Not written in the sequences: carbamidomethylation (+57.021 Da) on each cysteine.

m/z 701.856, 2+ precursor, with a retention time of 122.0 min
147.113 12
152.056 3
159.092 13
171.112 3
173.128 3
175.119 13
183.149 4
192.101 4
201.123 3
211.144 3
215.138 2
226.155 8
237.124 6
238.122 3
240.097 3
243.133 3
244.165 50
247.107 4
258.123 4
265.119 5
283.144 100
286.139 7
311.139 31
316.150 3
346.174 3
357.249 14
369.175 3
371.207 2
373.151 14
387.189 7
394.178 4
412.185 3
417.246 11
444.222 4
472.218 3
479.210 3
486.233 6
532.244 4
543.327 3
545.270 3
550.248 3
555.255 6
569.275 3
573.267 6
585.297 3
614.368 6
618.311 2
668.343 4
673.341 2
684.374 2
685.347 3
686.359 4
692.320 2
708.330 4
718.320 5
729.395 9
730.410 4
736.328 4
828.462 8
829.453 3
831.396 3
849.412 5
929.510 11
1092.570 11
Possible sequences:
* YFYTVDAWLPK (almost certain)
Modified residues: none
Chemical formula: C71H95N13O17
Bond coverage: 9 of 10
Protein: TRAP-type transporter, periplasmic component / DctP analogue (Rmet_1874, Q1LM73)
Residues: 224-234
Measured neutral mass: 1401.697 Da
Residues whose order the peaks leave open: Y1-F2
Assigned peaks:
147.113 12 y1+
152.056 3 unknown
159.092 13 immonium W
171.112 3 unknown
173.128 3 internal TV-CO
175.119 13 unknown
183.149 4 internal LP-CO
192.101 4 unknown
201.123 3 internal TV
211.144 3 internal LP
215.138 2 unknown
226.155 8 y2-H2O+
237.124 6 internal YT-CO
238.122 3 unknown
240.097 3 unknown
243.133 3 unknown
244.165 50 y2+
247.107 4 internal YT-H2O
258.123 4 internal AW
265.119 5 internal YT
283.144 100 a2+
286.139 7 internal VDA
311.139 31 b2+
316.150 3 internal TVD
346.174 3 unknown
357.249 14 y3+
369.175 3 unknown
371.207 2 internal AWL
373.151 14 internal DAW
387.189 7 internal TVDA
394.178 4 internal FYT-H2O
412.185 3 internal FYT
417.246 11 unknown
444.222 4 unknown
472.218 3 internal VDAW
479.210 3 internal YTVD
486.233 6 internal DAWL
532.244 4 unknown
543.327 3 y4+
545.270 3 unknown
550.248 3 unknown
555.255 6 unknown
569.275 3 unknown
573.267 6 unknown
585.297 3 unknown
614.368 6 y5+
618.311 2 unknown
668.343 4 unknown
673.341 2 unknown
684.374 2 unknown
685.347 3 unknown
686.359 4 unknown
692.320 2 unknown
708.330 4 unknown
718.320 5 unknown
729.395 9 y6+
730.410 4 unknown
736.328 4 unknown
828.462 8 y7+
829.453 3 unknown
831.396 3 unknown
849.412 5 unknown
929.510 11 y8+
1092.570 11 y9+

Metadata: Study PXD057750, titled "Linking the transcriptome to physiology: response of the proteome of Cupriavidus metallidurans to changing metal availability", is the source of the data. This one is from Cupriavidus metallidurans CH34. For digestion, trypsin was used. These are HCD spectra acquired on Orbitrap Exploris 480.